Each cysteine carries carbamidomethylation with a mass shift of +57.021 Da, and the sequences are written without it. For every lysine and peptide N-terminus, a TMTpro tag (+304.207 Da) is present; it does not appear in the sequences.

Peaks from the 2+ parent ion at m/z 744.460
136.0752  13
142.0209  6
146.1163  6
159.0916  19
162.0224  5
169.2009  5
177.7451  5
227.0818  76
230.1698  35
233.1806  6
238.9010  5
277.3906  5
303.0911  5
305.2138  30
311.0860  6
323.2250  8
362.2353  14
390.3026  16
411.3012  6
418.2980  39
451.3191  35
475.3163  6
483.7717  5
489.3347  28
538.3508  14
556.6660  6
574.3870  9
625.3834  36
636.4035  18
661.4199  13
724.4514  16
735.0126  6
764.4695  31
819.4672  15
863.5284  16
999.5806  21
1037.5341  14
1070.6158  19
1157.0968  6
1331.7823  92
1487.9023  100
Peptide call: IAFQVSSK (prob. 99%)
PTMs: only the fixed ones
Elemental formula: C56[13C]14H116N12[15N]4O18
Theoretical neutral mass: 1486.9005 Da
Backbone bonds with an ion: 7 of 7
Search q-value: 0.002
Observed mass: 1486.905 Da
Marked peaks:
1487.90: p
418.30: b1
625.38: y3
451.32: y1
305.21: intact tag
489.33: b2
999.58: y6
1070.62: y7
636.40: b3
390.30: a1
863.53: b5
724.45: y4
538.35: y2

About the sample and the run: Digestion: trypsin. The experiment used Orbitrap Exploris 480 as its mass spectrometer. The software merged each recognised isotope cluster into one peak at charge 1.